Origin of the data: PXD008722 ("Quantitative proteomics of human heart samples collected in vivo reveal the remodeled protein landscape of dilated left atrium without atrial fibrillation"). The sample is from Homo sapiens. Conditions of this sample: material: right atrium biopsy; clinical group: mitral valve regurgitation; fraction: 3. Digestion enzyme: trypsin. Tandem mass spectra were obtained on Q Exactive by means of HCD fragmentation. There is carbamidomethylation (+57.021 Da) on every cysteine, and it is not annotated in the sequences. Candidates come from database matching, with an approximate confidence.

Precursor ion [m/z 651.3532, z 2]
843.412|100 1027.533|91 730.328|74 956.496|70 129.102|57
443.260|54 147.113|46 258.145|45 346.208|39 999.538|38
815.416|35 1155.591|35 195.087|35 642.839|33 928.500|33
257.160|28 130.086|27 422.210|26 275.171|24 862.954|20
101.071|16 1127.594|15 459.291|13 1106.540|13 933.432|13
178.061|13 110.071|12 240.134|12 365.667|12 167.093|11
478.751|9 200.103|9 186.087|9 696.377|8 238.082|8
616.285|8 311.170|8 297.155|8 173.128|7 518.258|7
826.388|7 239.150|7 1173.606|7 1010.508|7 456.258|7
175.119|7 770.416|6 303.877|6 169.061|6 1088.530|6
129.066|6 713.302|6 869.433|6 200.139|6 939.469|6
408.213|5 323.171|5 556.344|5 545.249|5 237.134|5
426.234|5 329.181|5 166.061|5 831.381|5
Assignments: 147.11 y1, 275.17 y2, 346.21 y3, 459.29 y4, 545.25 b4, 616.29 b5, 730.33 b6, 365.67 b6++, 843.41 b7, 422.21 b7++, 956.50 b8, 478.75 b8++, 1027.53 b9, 1155.59 b10, 129.10 y1-H2O, 130.09 y1-NH3, 257.16 y2-H2O, 258.15 y2-NH3, 329.18 y3-NH3, 1127.59 y10-H2O, 713.30 b6-NH3, 826.39 b7-NH3, 939.47 b8-NH3, 1010.51 b9-NH3, 815.42 a7, 928.50 a8, 999.54 a9, 642.84 p-NH3++, 186.09 int(AN), 200.10 int(AQ), 101.07 imm Q
Rank 1: RQEMANILAQK (0.99)
Mods: none
Calculated mass: 1300.6922 Da
Protein: Engulfment and cell motility protein 1 (ELMO1, Q92556)
Protein positions: 259-269
Organism: Homo sapiens
Observed mass: 1300.692 Da